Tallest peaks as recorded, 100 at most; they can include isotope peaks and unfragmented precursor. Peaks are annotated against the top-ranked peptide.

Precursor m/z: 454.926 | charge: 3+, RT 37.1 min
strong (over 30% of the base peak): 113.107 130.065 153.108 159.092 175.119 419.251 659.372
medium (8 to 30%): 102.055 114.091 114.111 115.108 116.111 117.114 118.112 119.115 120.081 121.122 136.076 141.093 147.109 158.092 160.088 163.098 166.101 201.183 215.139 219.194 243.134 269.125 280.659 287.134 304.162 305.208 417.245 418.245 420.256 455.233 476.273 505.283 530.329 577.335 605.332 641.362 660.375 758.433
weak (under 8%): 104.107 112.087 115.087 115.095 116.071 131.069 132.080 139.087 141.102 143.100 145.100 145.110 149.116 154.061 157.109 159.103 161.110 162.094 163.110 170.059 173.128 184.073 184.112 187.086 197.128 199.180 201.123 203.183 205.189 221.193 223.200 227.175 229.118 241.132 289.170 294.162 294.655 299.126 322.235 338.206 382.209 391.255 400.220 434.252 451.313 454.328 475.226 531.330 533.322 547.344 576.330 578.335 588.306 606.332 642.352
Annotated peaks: 102.06 is imm. E, 112.09 is imm. R-NH3, 113.11 is reporter ion, 114.11 is reporter ion, 115.11 is reporter ion, 116.11 is reporter ion, 117.11 is reporter ion, 118.11 is reporter ion, 119.12 is reporter ion, 121.12 is reporter ion, 157.11 is y_1-H2O, 158.09 is y_1-NH3, 159.09 is imm. W, 175.12 is y_1, 199.18 is internal IL-CO, 201.12 is internal VE-CO, 215.14 is internal EI-CO, 227.18 is internal IL, 229.12 is internal VE, 243.13 is internal EI, 287.13 is y_2-NH3, 304.16 is y_2, 391.26 is a_1, 400.22 is y_3-NH3, 417.25 is y_3, 418.25 is y_3 isotope, 419.25 is b_1, 420.26 is b_1 isotope, 530.33 is y_4, 531.33 is y_4 isotope, 577.34 is a_2, 578.34 is a_2 isotope, 588.31 is b_2-NH3, 605.33 is b_2, 606.33 is b_2 isotope, 641.36 is y_5-H2O, 642.35 is y_5-NH3, 659.37 is y_5, 660.38 is y_5 isotope, 758.43 is y_6
Sequence: [iTRAQ8plex]-NWVEILER
Match confidence: confident
Alternatives: none close
Modified residues: an iTRAQ 8-plex tag on the N-terminus; Calculated mass: 1361.7610 Da; Share of listed intensity explained: 64%; Taxon: Microcystis aeruginosa; Observed mass: 1361.756 Da; Order not fixed by the main ion series: none

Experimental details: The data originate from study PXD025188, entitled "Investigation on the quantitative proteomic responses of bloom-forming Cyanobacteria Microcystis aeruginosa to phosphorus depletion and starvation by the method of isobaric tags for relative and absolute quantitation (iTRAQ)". Origin (species): Microcystis aeruginosa. Conditions of this sample: strain: FACHB-905; material: cells; medium: BG-11 with varied phosphorus; time: 7 days; mixed conditions: phosphorus 5.4 mg/L (2 replicates), 0.054 mg/L (3 replicates), 0 mg/L (3 replicates); fraction: SCX fraction 5. Proteins were subjected to digestion with trypsin. MS/MS on Q Exactive HF, fragmentation by HCD.